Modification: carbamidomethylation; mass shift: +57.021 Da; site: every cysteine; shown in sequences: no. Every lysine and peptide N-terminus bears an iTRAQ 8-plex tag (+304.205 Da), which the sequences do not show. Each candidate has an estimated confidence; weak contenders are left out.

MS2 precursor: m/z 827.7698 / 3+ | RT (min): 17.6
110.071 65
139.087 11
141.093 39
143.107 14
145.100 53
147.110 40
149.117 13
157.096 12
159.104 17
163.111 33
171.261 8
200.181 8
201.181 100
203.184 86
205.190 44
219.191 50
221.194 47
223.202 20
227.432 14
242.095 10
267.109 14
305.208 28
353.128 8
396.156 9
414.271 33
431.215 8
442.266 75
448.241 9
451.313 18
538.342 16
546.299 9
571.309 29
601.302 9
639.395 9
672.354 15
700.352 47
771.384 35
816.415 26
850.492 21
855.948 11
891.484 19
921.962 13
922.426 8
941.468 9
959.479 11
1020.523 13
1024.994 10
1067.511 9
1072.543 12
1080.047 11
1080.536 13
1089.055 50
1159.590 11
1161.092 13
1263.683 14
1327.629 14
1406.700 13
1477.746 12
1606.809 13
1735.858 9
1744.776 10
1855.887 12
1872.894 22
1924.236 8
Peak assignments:
451.313: y1 +K
538.342: y2 +S
639.395: y3 +T
850.492: y5 +PN
1263.683: y9
855.948: y13++
891.484: y14++ +A
1020.523: y16++ +EE
442.266: b1 +H
571.309: b2 +E
700.352: b3 +E
771.384: b4 +A
816.415: b12++
921.962: b14++ +PN
601.302: b8-NH3++
414.271: a1
672.354: a3
448.241: internal PGHR
110.071: immonium H
Best candidate: HEEAPGHRPTTNPNTSK
P(correct): 0.99
Other possibilities: none close
PTMs: only the fixed ones | Calculated mass: 2480.2982 Da | Precursor error: -4.3 ppm | Explained intensity: 33% | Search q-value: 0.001 | Protein: Cysteine and glycine-rich protein 1 (CSRP1, A0A8C2R4C2) | Protein positions: 139-155 | Taxon: Capra hircus

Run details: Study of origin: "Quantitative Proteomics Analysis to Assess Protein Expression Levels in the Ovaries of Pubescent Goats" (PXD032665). Sample organism: Capra hircus. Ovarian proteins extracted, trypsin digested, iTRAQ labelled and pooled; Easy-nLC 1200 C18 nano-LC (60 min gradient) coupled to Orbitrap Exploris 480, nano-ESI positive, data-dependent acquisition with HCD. Sample conditions: strain: Anhui white goat; material: ovary; itraq mix: prepubertal and pubertal ovaries. Proteins were digested with trypsin.